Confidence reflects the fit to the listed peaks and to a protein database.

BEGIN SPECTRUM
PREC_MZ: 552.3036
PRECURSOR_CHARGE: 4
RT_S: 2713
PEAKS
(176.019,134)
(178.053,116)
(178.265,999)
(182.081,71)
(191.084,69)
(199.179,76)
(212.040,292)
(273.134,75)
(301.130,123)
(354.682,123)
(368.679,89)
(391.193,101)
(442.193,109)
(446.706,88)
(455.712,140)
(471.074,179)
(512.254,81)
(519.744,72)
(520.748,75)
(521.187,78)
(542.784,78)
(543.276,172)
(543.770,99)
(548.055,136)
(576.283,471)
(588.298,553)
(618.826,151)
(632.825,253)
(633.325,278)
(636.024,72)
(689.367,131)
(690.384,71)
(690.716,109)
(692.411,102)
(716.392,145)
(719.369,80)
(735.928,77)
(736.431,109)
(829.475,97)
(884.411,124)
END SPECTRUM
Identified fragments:
m/z 588.298: y5
m/z 716.392: y6 +K
m/z 829.475: y7 +L
m/z 692.411: y13^2
m/z 735.928: y14^2 +S
m/z 636.024: y18^3
m/z 690.384: y19^3 +Y
m/z 301.130: b2 +HY
m/z 368.679: b6^2
m/z 455.712: b8^2 +SS
m/z 512.254: b9^2 +I
m/z 576.283: b11^2 +AG
m/z 632.825: b12^2 +L
m/z 689.367: b13^2 +L
m/z 446.706: b8-H2O^2
m/z 273.134: a2
m/z 442.193: int. PTNE
m/z 633.325: b12^2 M+1
m/z 690.716: y19^3 M+1
m/z 736.431: y14^2 M+1
Peptide call: HYLQGHSSIAGLLLKPTNEK
How sure: 99%
Elemental formula: C99H160N28O29
Calculated mass: 2205.1906 Da
Precursor mass error: -2.4 ppm
Matched intensity: 50%
Backbone bonds with an ion: 11 of 19
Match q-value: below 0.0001
Protein: Plectin (PLEC, A0A8I5N612)
Neutral mass: 2205.185 Da

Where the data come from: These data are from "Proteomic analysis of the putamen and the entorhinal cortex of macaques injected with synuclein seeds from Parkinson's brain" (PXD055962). Baboons were injected in the striatum with small or large alpha-synuclein proteopathic seeds purified from Parkinson's disease brains to study prion-like spreading in primates. Proteomics of the putamen (local) and entorhinal cortex (distant) was performed to assess temporal and spatial responses to seed injection. Recorded for this sample: organism: Papio (baboon). Proteins were subjected to digestion with trypsin. Spectra from Orbitrap Fusion Lumos, fragmentation method HCD.